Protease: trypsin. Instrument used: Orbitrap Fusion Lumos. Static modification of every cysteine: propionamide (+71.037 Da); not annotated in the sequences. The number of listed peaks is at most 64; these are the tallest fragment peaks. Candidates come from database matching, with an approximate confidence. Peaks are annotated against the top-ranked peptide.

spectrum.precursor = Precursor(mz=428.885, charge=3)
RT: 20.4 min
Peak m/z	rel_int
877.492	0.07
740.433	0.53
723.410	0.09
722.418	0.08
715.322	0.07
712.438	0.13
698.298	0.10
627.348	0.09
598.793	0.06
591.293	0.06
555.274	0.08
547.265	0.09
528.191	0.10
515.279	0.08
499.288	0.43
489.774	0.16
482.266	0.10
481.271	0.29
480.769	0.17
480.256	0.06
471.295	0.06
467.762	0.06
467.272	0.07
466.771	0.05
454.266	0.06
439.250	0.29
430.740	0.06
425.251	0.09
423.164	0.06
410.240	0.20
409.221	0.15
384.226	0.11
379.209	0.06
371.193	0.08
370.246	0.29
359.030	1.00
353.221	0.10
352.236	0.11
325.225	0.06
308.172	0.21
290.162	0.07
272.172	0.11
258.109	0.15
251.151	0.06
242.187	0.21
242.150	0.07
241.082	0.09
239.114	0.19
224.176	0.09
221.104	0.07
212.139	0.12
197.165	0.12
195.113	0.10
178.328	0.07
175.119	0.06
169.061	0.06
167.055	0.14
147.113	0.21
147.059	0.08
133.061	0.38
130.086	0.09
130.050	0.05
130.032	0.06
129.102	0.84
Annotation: 133.061: y1, 224.176: b2-H2O, 242.150: internal AGI, 242.187: b2, 258.109: internal EAG, 308.172: internal GIH, 352.236: b3-H2O, 353.221: b3-NH3, 370.246: b3, 371.193: internal LQE, 379.209: internal AGIH, 409.221: internal GIHT, 430.740: b8-NH3²⁺, 439.250: b8²⁺, 471.295: a4, 480.769: b9-H2O²⁺, 482.266: b4-NH3, 489.774: b9²⁺, 499.288: b4, 528.191: y4-NH3, 627.348: b6, 698.298: y6-NH3, 712.438: a7, 715.322: y6, 722.418: b7-H2O, 723.410: b7-NH3, 740.433: b7, 877.492: b8
Ranking:
1. KLQEAGIHTCN, near certain, 99%
Modifications: only the fixed ones | Monoisotopic mass: 1283.6292 Da | Share of listed intensity explained: 46% | Bond coverage: 9 of 10 | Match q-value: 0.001 | Precursor neutral mass: 1283.633 Da | Peptide ends: one end was not made by the enzyme | Residues whose order the peaks leave open: K1-L2